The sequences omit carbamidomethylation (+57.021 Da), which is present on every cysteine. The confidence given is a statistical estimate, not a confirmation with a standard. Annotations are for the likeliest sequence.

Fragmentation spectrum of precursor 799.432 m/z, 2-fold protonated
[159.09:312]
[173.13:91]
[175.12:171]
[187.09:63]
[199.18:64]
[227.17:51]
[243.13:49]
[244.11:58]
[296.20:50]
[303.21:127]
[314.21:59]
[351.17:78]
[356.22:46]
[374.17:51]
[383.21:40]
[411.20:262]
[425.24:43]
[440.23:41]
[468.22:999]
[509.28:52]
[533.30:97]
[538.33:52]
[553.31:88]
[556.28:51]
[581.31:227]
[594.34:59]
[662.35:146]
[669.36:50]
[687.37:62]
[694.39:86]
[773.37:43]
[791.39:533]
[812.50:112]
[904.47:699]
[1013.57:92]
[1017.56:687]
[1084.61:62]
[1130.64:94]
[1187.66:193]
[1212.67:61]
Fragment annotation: b4 468.22 | y7 904.47 | y8 1017.56 | y6 791.39 | immonium W 159.09 | b3 411.20 | b5 581.31 | y10 1187.66 | y1 175.12 | y5 662.35 | y2 303.21 | y4 533.30 | y9 1130.64 | a5 553.31 | b6 694.39 | int(LL-CO) 199.18 | y11^2 687.37 | y10^2 594.34 | int(WG) 244.11 | y8^2 509.28 | int(LL) 227.17 | int(IE) 243.13 | int(LIE) 356.22 | y6-H2O 773.37 | a4 440.23 | a3 383.21
Suggested sequence: (pyro)-QLWGLLIEETEKR
Match confidence: secure, 99%
Modifications: cyclisation to pyroglutamate on the N-terminus
Matched intensity: 85%
Source protein: Spectrin beta chain, non-erythrocytic 1 (SPTBN1, Q01082)
Neutral mass: 1596.849 Da
Order not fixed by the main ion series: Q1-L2, T10-E11

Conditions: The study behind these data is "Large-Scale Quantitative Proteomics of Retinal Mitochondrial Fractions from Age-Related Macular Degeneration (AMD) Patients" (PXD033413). Sampled organism(s): Homo sapiens. Recorded for this sample: material: retinal pigment epithelium, organelle-enriched fraction; clinical group: early AMD (Minnesota Grading System stage 2). Digest: trypsin. Tandem mass spectra were obtained on Orbitrap Fusion Lumos.